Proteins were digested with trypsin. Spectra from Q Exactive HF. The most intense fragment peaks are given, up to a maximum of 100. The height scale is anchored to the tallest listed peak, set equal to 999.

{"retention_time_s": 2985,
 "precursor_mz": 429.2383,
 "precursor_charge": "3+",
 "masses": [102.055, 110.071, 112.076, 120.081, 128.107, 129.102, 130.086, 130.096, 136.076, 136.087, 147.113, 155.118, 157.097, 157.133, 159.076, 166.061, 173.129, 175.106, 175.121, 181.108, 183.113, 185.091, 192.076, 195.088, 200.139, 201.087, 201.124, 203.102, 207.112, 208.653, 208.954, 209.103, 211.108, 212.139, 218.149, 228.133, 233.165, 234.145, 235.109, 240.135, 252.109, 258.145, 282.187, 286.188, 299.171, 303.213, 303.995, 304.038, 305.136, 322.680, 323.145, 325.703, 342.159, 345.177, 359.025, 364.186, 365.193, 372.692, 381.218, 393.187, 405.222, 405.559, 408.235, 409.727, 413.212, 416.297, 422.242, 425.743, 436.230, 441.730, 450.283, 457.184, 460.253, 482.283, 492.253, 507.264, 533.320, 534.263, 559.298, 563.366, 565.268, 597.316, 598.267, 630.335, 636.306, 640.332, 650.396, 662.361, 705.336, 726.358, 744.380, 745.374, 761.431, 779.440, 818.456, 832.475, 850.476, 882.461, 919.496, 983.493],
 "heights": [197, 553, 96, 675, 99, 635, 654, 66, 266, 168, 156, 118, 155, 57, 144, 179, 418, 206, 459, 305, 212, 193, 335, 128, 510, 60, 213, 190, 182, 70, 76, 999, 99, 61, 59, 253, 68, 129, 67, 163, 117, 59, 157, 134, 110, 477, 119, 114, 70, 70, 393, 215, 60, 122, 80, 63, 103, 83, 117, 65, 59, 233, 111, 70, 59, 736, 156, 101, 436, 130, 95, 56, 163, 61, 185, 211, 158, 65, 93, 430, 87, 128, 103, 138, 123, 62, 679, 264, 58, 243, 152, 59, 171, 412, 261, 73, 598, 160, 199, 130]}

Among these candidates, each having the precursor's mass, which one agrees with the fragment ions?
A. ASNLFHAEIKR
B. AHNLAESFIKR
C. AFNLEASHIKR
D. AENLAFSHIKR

B
Ion types: b and y; matched: 7 for A, 19 for B, 6 for C and 7 for D.

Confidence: high, 99%
Peak identities:
mz,ion
102.055,immonium E
110.071,immonium H
120.081,immonium F
175.121,y1
181.108,a2
200.139,y3-NH3++
201.087,internal AE
207.112,internal SF-CO
208.653,y3++
209.103,b2
228.133,internal NL
235.109,internal SF
252.109,internal HN
282.187,y4++
286.188,y2-NH3
299.171,internal NLA
303.213,y2
305.136,b3-H2O
323.145,b3
325.703,y5++
365.193,internal HNL
381.218,y6-H2O++
405.559,y10+++
408.235,a4
416.297,y3
425.743,y7++
436.230,b4
482.283,y8++
492.253,b9++
507.264,b5
563.366,y4
636.306,b6
650.396,y5
705.336,b7-H2O
761.431,y6-H2O
779.440,y6
832.475,y7-H2O
850.476,y7
983.493,b9